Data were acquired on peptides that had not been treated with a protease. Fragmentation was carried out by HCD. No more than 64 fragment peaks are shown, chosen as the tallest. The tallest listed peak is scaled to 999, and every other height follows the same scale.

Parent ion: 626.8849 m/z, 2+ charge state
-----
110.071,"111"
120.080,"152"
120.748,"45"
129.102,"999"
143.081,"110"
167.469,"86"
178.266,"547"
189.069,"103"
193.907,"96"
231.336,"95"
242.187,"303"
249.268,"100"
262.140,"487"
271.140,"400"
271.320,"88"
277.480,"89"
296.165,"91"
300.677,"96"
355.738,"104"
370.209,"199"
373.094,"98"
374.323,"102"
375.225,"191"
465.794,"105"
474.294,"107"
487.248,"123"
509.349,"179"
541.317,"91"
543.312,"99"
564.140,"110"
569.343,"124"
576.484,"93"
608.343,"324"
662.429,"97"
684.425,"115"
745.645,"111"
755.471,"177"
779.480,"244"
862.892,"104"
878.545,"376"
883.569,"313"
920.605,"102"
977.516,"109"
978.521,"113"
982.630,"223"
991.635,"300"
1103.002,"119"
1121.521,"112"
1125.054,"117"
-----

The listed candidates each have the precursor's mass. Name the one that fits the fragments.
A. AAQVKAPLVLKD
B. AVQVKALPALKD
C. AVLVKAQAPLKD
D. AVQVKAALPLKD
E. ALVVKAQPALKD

Best fit: A

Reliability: 99%
Explained peaks: [(143.08, "b2"), (262.14, "y2"), (271.14, "b3"), (370.21, "b4"), (375.23, "y3"), (474.29, "y4"), (569.34, "b6"), (684.43, "y6"), (755.47, "y7"), (779.48, "b8"), (878.55, "b9"), (883.57, "y8"), (982.63, "y9"), (991.64, "b10")]